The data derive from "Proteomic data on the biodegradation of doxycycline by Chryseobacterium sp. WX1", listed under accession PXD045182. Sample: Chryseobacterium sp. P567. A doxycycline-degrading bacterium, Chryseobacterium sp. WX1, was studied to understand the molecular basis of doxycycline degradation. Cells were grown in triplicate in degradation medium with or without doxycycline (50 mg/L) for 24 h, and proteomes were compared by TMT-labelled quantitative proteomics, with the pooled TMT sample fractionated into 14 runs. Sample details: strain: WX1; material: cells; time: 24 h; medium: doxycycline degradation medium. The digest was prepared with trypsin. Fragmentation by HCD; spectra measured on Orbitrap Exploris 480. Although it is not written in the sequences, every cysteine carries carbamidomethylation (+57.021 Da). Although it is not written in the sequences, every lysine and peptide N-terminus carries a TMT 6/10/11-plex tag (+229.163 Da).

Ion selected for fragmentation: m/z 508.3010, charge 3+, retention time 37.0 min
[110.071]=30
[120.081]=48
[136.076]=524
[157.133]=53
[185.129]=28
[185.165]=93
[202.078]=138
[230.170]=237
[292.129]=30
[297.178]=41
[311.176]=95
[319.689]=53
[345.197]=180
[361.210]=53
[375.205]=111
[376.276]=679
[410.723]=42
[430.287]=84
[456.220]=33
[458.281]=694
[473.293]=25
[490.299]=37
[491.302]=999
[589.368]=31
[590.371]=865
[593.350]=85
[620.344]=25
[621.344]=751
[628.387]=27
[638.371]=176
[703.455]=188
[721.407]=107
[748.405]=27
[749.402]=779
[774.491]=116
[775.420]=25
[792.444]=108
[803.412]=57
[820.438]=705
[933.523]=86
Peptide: DLYQALVDK
Confidence: 0.99
Mods: only the fixed ones
Molecular formula: C64[13C]8H117N13[15N]2O20
Theoretical neutral mass: 1521.8808 Da
Intensity explained: 87%
Cleavages seen: 8 of 8
Source protein: Glyoxylate/hydroxypyruvate reductase B (EU348_10285, A0A411DMG2)
Protein positions: 245-253
Ion assignments: 136.076 is imm(Y) | 157.133 is internal-AL-CO | 185.129 is internal-AL | 230.170 is whole tag | 292.129 is internal-YQ | 345.197 is b1 | 376.276 is y1 | 430.287 is a2 | 458.281 is b2 | 473.293 is y2-H2O | 491.302 is y2 | 590.371 is y3 | 593.350 is a3 | 621.344 is b3 | 703.455 is y4 | 721.407 is a4 | 749.402 is b4 | 774.491 is y5 | 792.444 is a5 | 803.412 is b5-NH3 | 820.438 is b5 | 933.523 is b6